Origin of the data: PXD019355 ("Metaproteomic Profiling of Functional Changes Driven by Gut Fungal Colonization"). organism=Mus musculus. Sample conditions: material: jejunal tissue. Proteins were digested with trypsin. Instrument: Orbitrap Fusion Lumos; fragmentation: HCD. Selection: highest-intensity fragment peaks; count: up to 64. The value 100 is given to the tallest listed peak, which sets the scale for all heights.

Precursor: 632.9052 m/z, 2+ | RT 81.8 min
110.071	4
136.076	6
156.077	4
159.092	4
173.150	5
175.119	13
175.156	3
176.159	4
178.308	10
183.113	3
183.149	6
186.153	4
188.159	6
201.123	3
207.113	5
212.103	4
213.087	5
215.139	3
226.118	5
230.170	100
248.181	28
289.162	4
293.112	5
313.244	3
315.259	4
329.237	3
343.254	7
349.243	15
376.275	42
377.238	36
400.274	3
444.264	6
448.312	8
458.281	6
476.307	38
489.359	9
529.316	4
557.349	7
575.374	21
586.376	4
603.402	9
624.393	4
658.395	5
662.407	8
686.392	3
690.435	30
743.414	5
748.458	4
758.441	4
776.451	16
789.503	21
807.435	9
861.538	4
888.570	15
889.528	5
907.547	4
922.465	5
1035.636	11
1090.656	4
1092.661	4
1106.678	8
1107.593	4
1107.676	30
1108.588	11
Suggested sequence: (tmt)-FVVSNLK(tmt), confident
PTMs: a TMT 6/10/11-plex tag on the N-terminus and a TMT 6/10/11-plex tag on K7 | Molecular formula: C54[13C]8H103N11[15N]2O14 | Monoisotopic mass: 1263.7957 Da | Share of listed intensity explained: 58% | Bond coverage: 6 of 6 | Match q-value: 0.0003 | Taxon: Mus musculus | Neutral mass: 1263.796 Da
Fragment ions: 230.170 whole tag | 349.243 a1 | 376.275 y1 | 377.238 b1 | 448.312 a2 | 476.307 b2 | 489.359 y2 | 575.374 b3 | 586.376 y3-NH3 | 603.402 y3 | 624.393 prec-NH3²⁺ | 662.407 b4 | 690.435 y4 | 748.458 a5 | 758.441 b5-H2O | 776.451 b5 | 789.503 y5 | 861.538 a6 | 888.570 y6 | 889.528 b6